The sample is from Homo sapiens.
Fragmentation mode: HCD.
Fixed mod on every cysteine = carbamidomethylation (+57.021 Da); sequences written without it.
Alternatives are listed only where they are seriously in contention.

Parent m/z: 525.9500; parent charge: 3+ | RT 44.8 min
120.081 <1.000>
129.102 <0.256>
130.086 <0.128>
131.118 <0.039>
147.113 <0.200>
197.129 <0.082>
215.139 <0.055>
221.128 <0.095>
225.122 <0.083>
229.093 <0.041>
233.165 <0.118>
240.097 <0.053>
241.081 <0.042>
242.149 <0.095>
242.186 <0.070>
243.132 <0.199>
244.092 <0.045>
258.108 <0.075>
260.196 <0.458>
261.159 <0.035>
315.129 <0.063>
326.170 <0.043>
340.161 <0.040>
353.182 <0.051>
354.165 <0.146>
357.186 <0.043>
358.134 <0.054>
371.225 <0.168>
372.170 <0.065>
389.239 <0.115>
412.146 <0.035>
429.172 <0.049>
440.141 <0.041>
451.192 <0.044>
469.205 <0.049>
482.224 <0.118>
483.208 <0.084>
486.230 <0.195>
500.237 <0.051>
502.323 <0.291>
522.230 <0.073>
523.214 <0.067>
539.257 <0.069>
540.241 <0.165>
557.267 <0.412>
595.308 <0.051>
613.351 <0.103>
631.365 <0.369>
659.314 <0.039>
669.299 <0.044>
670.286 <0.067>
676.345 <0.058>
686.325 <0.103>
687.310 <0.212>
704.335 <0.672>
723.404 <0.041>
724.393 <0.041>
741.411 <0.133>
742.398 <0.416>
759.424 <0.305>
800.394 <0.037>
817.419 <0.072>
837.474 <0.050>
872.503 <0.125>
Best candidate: KNNEAFLQELELK
Probability: 99%
Precursor mass error: -1.4 ppm
Explained intensity: 84%
Bond coverage: 10 of 12
Taxon: Homo sapiens
Stretches of unproven order: K1-N3
Fragment assignments:
120.081 <1.000> [F immonium]
129.102 <0.256> [y1-H2O]
130.086 <0.128> [y1-NH3]
131.118 <0.039> [?]
147.113 <0.200> [y1]
197.129 <0.082> [?]
215.139 <0.055> [internal EL-CO]
221.128 <0.095> [?]
225.122 <0.083> [internal EL-H2O]
229.093 <0.041> [internal NN]
233.165 <0.118> [internal FL-CO]
240.097 <0.053> [internal QE-H2O]
241.081 <0.042> [?]
242.149 <0.095> [internal LQ]
242.186 <0.070> [y2-H2O]
243.132 <0.199> [internal EL]
244.092 <0.045> [internal NE]
258.108 <0.075> [internal QE]
260.196 <0.458> [y2]
261.159 <0.035> [internal FL]
315.129 <0.063> [internal NEA]
326.170 <0.043> [?]
340.161 <0.040> [b3-NH3]
353.182 <0.051> [?]
354.165 <0.146> [?]
357.186 <0.043> [b3]
358.134 <0.054> [internal NNE]
371.225 <0.168> [y3-H2O]
372.170 <0.065> [?]
389.239 <0.115> [y3]
412.146 <0.035> [?]
429.172 <0.049> [internal NNEA]
440.141 <0.041> [?]
451.192 <0.044> [?]
469.205 <0.049> [b4-NH3]
482.224 <0.118> [?]
483.208 <0.084> [?]
486.230 <0.195> [b4]
500.237 <0.051> [internal QELE]
502.323 <0.291> [y4]
522.230 <0.073> [?]
523.214 <0.067> [?]
539.257 <0.069> [b5-H2O]
540.241 <0.165> [b5-NH3]
557.267 <0.412> [b5]
595.308 <0.051> [?]
613.351 <0.103> [y5-H2O]
631.365 <0.369> [y5]
659.314 <0.039> [?]
669.299 <0.044> [?]
670.286 <0.067> [?]
676.345 <0.058> [a6]
686.325 <0.103> [b6-H2O]
687.310 <0.212> [b6-NH3]
704.335 <0.672> [b6]
723.404 <0.041> [?]
724.393 <0.041> [?]
741.411 <0.133> [y6-H2O]
742.398 <0.416> [y6-NH3]
759.424 <0.305> [y6]
800.394 <0.037> [b7-NH3]
817.419 <0.072> [b7]
837.474 <0.050> [?]
872.503 <0.125> [y7]